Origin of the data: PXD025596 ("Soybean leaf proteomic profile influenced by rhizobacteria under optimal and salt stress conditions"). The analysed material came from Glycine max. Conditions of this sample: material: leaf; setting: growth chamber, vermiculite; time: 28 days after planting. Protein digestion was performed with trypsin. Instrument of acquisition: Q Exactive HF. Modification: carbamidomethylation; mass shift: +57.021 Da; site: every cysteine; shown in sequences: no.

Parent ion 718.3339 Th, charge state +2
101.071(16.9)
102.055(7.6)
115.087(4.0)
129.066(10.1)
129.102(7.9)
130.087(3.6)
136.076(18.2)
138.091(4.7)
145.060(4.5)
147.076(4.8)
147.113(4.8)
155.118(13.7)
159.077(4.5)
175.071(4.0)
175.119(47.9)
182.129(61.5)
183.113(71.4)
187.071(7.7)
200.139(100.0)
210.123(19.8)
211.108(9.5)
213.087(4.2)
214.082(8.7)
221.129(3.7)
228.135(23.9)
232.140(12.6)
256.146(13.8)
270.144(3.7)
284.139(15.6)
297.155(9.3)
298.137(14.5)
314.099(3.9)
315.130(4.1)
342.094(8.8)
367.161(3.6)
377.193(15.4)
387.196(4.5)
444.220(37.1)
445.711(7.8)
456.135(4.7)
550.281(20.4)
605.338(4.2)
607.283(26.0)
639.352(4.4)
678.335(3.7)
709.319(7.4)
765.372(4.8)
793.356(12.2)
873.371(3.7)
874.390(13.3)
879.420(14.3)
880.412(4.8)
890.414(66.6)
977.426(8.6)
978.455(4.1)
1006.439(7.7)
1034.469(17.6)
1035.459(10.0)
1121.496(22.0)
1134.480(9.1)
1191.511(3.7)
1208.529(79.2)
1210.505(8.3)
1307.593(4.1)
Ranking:
1) QVSSGSPWYGPDR 0.99
Modified residues: none | Elemental formula: C63H90N18O21 | Precursor error: +0.3 ppm | Neutral mass: 1434.653 Da | Residues the ladder does not order: G5-S6, P11-D12
Interpreted peaks:
175.12: y1
387.20: y3
444.22: y4
607.28: y5
793.36: y6
890.41: y7
445.71: y7^2+
1034.47: y9
1121.50: y10
1208.53: y11
1307.59: y12
228.14: b2
1191.51: y11-NH3
210.12: b2-H2O
211.11: b2-NH3
297.16: b3-H2O
298.14: b3-NH3
101.07: a1
200.14: a2
709.32: precursor-H2O^2+
145.06: internal SG
147.08: internal SS-CO
175.07: internal SS
213.09: internal PD
256.15: internal PW-CO
284.14: internal PW
136.08: immonium Y